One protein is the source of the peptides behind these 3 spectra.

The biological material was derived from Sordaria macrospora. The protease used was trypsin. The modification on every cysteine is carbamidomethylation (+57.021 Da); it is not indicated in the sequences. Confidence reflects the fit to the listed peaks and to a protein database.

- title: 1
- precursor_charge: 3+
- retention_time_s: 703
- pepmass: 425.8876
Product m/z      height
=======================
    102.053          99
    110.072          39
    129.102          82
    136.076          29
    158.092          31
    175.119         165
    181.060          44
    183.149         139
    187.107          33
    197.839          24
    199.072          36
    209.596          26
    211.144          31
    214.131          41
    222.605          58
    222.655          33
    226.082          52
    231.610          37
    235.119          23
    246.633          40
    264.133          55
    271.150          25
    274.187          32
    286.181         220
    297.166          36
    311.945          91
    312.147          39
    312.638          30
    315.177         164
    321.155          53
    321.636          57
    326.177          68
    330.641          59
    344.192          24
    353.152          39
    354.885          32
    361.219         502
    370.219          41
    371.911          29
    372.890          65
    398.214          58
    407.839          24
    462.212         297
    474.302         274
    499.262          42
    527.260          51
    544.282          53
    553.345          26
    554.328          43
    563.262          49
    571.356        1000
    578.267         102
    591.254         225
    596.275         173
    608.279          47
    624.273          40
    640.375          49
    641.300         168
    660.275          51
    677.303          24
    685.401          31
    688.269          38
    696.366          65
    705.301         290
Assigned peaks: {"158.092": "b_3(2+)", "175.119": "y_1", "183.149": "PI-CO internal", "187.107": "SV internal", "211.144": "PI internal", "214.131": "b_2", "222.605": "b_4-H2O(2+)", "231.610": "b_4(2+)", "274.187": "y_2", "286.181": "y_5(2+)", "297.166": "b_3-H2O", "315.177": "b_3", "344.192": "y_3-NH3", "353.152": "b_6(2+)", "361.219": "y_3", "398.214": "b_4-CH4SO", "462.212": "b_4", "474.302": "y_4", "527.260": "b_5-CH4SO", "553.345": "y_5-H2O", "554.328": "y_5-NH3", "563.262": "a_5", "571.356": "y_5", "591.254": "b_5", "641.300": "b_6-CH4SO", "677.303": "a_6", "685.401": "y_6", "688.269": "b_6-NH3", "705.301": "b_6"}
What it could be:
1. RGTM(ox)ENPISVR - very strong, 99%

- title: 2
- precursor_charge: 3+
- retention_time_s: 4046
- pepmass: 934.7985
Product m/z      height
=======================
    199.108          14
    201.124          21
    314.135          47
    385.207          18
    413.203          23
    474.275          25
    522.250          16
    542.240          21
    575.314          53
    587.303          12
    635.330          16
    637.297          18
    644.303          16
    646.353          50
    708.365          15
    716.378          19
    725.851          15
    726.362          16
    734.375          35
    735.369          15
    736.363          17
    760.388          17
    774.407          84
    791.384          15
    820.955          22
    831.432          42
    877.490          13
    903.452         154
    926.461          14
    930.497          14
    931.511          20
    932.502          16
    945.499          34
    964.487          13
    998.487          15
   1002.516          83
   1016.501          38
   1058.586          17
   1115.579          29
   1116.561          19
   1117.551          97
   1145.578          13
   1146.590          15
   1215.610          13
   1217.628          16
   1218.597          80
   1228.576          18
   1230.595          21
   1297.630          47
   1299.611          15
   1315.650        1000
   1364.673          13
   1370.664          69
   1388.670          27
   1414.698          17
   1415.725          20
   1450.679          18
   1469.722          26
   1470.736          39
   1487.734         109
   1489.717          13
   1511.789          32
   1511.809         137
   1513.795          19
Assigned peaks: {"199.108": "PT internal", "201.124": "TV internal", "314.135": "PTD internal", "413.203": "VPTD internal", "474.275": "y_4", "575.314": "y_5", "587.303": "b_5", "644.303": "b_13(2+)", "646.353": "y_6", "734.375": "b_6", "735.369": "b_15-H2O(2+)", "774.407": "y_7", "791.384": "b_7", "903.452": "y_8", "998.487": "b_10-H2O", "1002.516": "y_9", "1016.501": "b_10", "1115.579": "b_11", "1117.551": "y_10", "1218.597": "y_11", "1230.595": "b_12", "1297.630": "y_12-H2O", "1315.650": "y_12", "1370.664": "b_14-H2O", "1388.670": "b_14", "1414.698": "y_13", "1469.722": "b_15-H2O", "1470.736": "b_15-NH3", "1487.734": "b_15"}
What it could be:
1. TKEDLFGPGAVDGTVPTDVEQATGLER - very strong, 99%

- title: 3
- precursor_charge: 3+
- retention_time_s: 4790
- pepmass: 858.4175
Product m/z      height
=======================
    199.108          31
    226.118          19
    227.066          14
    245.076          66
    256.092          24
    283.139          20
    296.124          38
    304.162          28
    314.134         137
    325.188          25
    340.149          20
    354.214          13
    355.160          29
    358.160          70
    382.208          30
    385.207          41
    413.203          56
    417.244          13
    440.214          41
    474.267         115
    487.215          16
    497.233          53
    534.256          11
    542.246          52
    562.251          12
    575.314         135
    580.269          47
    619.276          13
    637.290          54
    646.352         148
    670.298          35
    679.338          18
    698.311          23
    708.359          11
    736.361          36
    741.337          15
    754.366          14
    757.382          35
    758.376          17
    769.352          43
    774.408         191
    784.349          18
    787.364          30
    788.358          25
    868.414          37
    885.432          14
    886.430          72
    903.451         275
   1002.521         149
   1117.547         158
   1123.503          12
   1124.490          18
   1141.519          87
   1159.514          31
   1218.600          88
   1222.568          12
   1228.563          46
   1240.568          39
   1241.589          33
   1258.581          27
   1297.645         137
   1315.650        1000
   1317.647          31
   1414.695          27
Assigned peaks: {"199.108": "PT internal", "226.118": "PGA internal", "227.066": "b_2-H2O", "245.076": "b_2", "283.139": "GPGA internal", "296.124": "PTD-H2O internal", "304.162": "y_2", "314.134": "PTD internal", "325.188": "PGAV internal", "340.149": "b_3-H2O", "358.160": "b_3", "413.203": "VPTD internal", "417.244": "y_3", "440.214": "PGAVD internal", "474.267": "y_4", "487.215": "b_4-H2O", "497.233": "PGAVDG internal", "534.256": "a_5", "542.246": "PTDVE internal", "562.251": "b_5", "575.314": "y_5", "646.352": "y_6", "698.311": "b_7-H2O", "757.382": "y_7-NH3", "758.376": "y_14(2+)", "769.352": "b_8-H2O", "774.408": "y_7", "787.364": "b_8", "868.414": "b_9-H2O", "885.432": "y_8-H2O", "886.430": "b_9", "903.451": "y_8", "1002.521": "y_9", "1117.547": "y_10", "1141.519": "b_12-H2O", "1159.514": "b_12", "1218.600": "y_11", "1240.568": "b_13-H2O", "1258.581": "b_13", "1297.645": "y_12-H2O", "1315.650": "y_12"}
What it could be:
1. EDLFGPGAVDGTVPTDVEQATGLER - very strong, 99%

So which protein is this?
Cytochrome c oxidase subunit 4, mitochondrial (SMACR_02046, A0A8S8ZVD3).

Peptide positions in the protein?
TKEDLFGPGAVDGTVPTDVEQATGLER (49-75), EDLFGPGAVDGTVPTDVEQATGLER (51-75), RGTMENPISVR (98-108).

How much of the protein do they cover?
The coverage comes to 38 of 186 residues, or 20%.